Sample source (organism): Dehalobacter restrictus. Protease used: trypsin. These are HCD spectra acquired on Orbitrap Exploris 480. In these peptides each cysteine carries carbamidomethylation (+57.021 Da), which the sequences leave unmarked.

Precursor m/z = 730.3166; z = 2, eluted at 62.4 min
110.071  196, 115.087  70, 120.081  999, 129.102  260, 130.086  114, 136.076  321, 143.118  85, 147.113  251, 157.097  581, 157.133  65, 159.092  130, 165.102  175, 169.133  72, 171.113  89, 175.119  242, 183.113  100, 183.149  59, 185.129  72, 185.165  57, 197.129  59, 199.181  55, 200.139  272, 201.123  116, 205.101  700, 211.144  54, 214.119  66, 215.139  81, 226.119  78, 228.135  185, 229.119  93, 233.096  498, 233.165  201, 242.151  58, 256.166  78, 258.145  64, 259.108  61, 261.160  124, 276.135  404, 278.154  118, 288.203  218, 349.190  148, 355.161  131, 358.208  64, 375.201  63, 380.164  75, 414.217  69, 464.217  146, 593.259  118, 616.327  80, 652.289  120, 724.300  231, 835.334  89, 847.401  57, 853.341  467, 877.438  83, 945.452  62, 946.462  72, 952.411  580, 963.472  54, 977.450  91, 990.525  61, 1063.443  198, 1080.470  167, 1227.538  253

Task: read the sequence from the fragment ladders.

Neutral precursor mass: 1458.619 Da, from m/z 730.3166 at charge 2+.

y-ion ladder, read starting at the C-terminus, from H2O plus a proton (19.018):
y1 147.113: +128.095 = K
y2 278.154: +131.041 = M
y3 349.190: +71.036 = A
y4 464.217: +115.027 = D
y5 593.259: +129.042 = E
y6 724.300: +131.041 = M
y7 853.341: +129.041 = E
y8 952.411: +99.070 = V
y9 1080.470: +128.059 = Q
y10 1227.538: +147.068 = F
Beyond the last y ion, up to the whole peptide (MH+): 232.09 = a gap consistent with M + T

The b-ion series, read from the N-terminus, with a start of 1.007 (one proton):
b2 233.096: +232.089 = a gap consistent with M + T
b3 380.164: +147.068 = F

That gives {232.089}FQVEMEDAMK; these steps do not settle the rest.

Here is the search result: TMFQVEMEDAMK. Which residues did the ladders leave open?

232.089 = TM (calculated 232.088)
Total: 1458.619 Da calculated, 1458.619 Da from the precursor.

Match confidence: secure, 99%
Ion assignments: 120.081 = immonium F | 129.102 = y1-H2O | 130.086 = y1-NH3 | 147.113 = y1 | 200.139 = internal QV-CO | 201.123 = internal VE-CO | 205.101 = a2 | 228.135 = internal QV | 229.119 = internal VE | 233.096 = b2 | 276.135 = internal FQ | 278.154 = y2 | 349.190 = y3 | 375.201 = internal FQV | 380.164 = b3 | 464.217 = y4 | 593.259 = y5 | 724.300 = y6 | 835.334 = y7-H2O | 853.341 = y7 | 952.411 = y8 | 1063.443 = y9-NH3 | 1080.470 = y9 | 1227.538 = y10